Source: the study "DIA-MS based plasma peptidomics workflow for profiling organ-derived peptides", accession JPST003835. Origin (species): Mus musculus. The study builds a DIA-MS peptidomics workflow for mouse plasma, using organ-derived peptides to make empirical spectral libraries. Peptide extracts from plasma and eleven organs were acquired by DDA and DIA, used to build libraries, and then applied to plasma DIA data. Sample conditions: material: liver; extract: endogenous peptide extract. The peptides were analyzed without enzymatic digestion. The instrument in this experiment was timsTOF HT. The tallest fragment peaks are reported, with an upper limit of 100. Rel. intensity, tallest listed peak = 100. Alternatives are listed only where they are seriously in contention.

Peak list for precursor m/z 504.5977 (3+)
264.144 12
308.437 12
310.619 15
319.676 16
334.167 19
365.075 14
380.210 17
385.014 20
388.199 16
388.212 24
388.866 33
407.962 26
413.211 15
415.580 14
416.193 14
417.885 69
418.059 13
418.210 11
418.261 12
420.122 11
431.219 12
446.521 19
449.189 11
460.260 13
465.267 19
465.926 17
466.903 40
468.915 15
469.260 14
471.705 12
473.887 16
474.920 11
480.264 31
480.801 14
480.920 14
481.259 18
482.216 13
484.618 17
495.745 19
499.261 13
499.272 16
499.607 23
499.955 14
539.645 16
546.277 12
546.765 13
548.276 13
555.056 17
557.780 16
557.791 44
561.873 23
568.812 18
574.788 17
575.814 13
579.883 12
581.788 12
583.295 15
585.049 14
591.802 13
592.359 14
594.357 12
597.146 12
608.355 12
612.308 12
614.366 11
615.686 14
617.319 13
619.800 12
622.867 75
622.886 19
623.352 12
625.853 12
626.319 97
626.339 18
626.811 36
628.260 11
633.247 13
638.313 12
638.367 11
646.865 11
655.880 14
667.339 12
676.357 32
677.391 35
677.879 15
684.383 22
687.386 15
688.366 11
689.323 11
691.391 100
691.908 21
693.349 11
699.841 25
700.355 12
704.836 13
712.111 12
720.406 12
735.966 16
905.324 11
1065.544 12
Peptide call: LFHYRQYSAGKAA 99%
Monoisotopic mass: 1510.7681 Da | Error: +2.1 ppm | Intensity explained: 23% | Bonds covered: 7 of 12 | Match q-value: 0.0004 | Source protein: Carbamoyl-phosphate synthase [ammonia], mitochondrial (Cps1, Q8C196) | Species: Mus musculus | Order not fixed by the main ion series: Y4-Q6, Y7-S8, A9-G10
Peak labels: y7 (667.339); y7^2 (334.167); y10^2 (557.791); y11^2 (626.319); y11^3 (417.885); y12^2 (699.841); y12^3 (466.903); b8^2 (548.276); b10^2 (612.308); b11^2 (676.357); y11-H2O^2 (617.319); b3-H2O (380.210); b5-NH3 (700.355); b7-H2O^2 (495.745); b9-H2O^2 (574.788)